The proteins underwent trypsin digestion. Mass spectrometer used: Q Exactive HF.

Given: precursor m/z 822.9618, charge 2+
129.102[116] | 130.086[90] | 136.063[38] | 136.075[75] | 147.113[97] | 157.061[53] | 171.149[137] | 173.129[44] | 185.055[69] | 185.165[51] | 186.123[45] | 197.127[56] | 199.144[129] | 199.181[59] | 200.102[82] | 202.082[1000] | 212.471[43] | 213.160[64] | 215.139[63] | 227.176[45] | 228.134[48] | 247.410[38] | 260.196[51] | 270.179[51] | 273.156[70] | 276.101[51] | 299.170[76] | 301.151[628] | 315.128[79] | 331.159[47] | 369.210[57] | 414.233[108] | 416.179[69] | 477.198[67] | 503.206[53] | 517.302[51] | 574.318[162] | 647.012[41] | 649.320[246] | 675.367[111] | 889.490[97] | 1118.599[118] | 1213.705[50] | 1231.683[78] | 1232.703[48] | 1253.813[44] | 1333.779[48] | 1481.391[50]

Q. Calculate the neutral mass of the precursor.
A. Mass (neutral) 1643.909 Da, computed as (m/z − 1.00728) × 2.

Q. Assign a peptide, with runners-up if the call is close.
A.
1) SNVLLTQTLTGEQIK, 0.99

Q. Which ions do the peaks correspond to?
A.
y(1): 147.113
y(2): 260.196
y(4): 517.302
y(5): 574.318
y(6): 675.367
y(8): 889.490
y(10): 1118.599
y(11): 1231.683
b(2): 202.082
b(3): 301.151
b(4): 414.233
y(1)-18: 129.102
y(1)-17: 130.086
b(2)-17: 185.055
a(3): 273.156
internal VL-28: 185.165
internal LT-18: 197.127
internal LL-28: 199.181
internal VL: 213.160
internal LT: 215.139
internal LL: 227.176
internal GEQ: 315.128
internal TQT: 331.159
internal TGEQ: 416.179

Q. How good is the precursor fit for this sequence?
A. We calculate m/z 822.9620, so the error is -0.2 ppm.

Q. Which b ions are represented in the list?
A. b2, b3 and b4.